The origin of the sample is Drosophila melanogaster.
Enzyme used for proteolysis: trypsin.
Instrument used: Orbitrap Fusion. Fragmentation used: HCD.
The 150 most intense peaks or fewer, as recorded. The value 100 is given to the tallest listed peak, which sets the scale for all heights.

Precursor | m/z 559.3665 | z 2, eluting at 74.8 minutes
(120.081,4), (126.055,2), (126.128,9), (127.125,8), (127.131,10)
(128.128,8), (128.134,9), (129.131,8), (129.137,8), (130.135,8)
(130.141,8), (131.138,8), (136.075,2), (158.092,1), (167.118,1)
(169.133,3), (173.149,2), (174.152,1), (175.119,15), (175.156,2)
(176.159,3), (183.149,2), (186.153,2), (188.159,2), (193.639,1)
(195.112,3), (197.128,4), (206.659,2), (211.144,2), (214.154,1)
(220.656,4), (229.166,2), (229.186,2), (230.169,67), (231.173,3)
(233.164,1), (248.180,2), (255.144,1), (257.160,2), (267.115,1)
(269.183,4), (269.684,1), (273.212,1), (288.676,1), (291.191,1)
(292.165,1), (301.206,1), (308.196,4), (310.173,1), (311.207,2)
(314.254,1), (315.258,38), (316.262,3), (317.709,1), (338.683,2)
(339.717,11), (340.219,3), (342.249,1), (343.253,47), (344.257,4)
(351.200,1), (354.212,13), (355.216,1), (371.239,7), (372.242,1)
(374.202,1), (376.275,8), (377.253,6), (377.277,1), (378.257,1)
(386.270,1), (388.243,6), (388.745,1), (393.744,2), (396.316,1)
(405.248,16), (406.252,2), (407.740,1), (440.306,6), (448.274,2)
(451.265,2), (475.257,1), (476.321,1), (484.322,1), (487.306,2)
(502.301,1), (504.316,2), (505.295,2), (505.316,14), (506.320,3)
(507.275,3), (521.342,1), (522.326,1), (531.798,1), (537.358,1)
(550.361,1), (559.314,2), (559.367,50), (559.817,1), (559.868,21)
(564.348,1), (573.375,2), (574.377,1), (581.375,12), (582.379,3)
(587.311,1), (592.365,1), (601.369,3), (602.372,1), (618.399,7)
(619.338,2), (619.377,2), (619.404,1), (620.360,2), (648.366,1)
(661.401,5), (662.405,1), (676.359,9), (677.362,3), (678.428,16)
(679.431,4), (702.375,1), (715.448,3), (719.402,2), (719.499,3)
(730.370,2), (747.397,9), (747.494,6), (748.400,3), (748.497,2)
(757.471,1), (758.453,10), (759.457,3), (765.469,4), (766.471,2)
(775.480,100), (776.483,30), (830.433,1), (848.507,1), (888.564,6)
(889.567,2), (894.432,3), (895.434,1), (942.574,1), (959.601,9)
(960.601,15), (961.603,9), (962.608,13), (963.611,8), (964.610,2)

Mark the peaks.
y7 = 775.480; tag ion = 230.169; parent 2+ = 559.367; b1 = 343.253; a1 = 315.258; y7 13C = 776.483; parent 2+ 13C = 559.868; int(PPPI) = 405.248; y6 = 678.428; y1 = 175.119; y3-NH3 = 354.212; y5 = 581.375; y6 2+ = 339.717; y7-NH3 = 758.453; tag reporter = 127.131; tag reporter = 126.128; tag reporter = 128.134; tag reporter = 130.135; tag reporter = 127.125; tag reporter = 131.138; tag reporter = 128.128; tag reporter = 130.141; tag reporter = 129.137; tag reporter = 129.131; y3 = 371.239; b5 = 747.494; y7 2+ = 388.243; b2 = 440.306; y6-NH3 = 661.401; b1 13C = 344.257; y6 13C = 679.431; int(PPI) = 308.196; int(PV) = 197.128; int(PPPIPV) = 601.369; int(PV-CO) = 169.133; y7-NH3 13C = 759.457; tag ion 13C = 231.173; a5 = 719.499; y6 2+ 13C = 340.219; a1 13C = 316.262; int(PP) = 195.112; y5 13C = 582.379; int(PPPI) 13C = 406.252; int(PPIPV) = 504.316; int(PI-CO) = 183.149; y2-NH3 = 257.160; b5 13C = 748.497; int(PI) = 211.144; y7 2+ 13C = 388.745; y6-NH3 13C = 662.405; y5 2+ = 291.191; int(PPPIP) = 502.301; int(PP-CO) = 167.118; y1-NH3 = 158.092; y4 = 484.322; y3-NH3 13C = 355.216; y5-NH3 = 564.348; y3 13C = 372.242; int(PPPIPV) 13C = 602.372; b3 = 537.358; int(PPP) = 292.165; parent-H2O 2+ = 550.361

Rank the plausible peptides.
[TMT6plex]-LPPPIPVR (high, 99%)

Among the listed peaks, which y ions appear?
y1, y3, y4, y5, y6 and y7.

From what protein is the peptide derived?
Proton channel OtopLc (OtopLc, B7Z0W9), residues 989 to 996.

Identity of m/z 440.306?
The signal at m/z 440.306 corresponds to b2, namely the first 2 residues (LP), charge 1+.

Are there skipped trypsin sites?
None present.